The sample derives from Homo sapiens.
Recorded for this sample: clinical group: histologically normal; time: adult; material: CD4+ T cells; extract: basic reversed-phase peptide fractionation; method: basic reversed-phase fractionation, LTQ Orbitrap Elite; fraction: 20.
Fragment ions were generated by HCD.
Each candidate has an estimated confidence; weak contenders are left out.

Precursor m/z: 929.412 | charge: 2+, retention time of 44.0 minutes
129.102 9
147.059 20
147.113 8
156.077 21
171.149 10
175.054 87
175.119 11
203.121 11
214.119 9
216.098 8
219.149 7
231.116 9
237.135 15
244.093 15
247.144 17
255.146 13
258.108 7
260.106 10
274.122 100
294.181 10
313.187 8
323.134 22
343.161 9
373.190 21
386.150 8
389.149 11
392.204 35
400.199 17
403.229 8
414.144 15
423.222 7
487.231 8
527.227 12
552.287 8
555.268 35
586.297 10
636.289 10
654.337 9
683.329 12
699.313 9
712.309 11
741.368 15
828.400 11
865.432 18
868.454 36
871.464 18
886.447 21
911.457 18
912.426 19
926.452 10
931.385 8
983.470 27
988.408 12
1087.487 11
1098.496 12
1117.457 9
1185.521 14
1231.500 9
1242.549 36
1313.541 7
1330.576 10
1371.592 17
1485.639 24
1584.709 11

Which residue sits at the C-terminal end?
Histidine [H].

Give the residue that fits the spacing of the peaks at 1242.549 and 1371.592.
The spacing comes out at 129.043. That corresponds to glutamate (E), residue mass 129.043.

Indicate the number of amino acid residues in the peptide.
The peptide has 17 residues.

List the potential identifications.
[Carbamyl]-MVVNEGSDGGQSVYHVH
Estimated confidence: 99%

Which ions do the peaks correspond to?
a_1 (147.06) | y_1 (156.08) | b_1 (175.05) | int VN (214.12) | int QS (216.10) | y_2-H2O (237.14) | int NE (244.09) | y_2 (255.15) | b_2 (274.12) | int VVN (313.19) | int VNE (343.16) | b_3 (373.19) | y_3 (392.20) | int VYH (400.20) | b_4 (487.23) | y_4 (555.27) | y_5 (654.34) | y_6 (741.37) | y_8 (926.45) | y_9 (983.47) | y_10 (1098.50) | b_11 (1117.46) | y_11 (1185.52) | y_12 (1242.55) | y_13 (1371.59) | y_14 (1485.64) | y_15 (1584.71)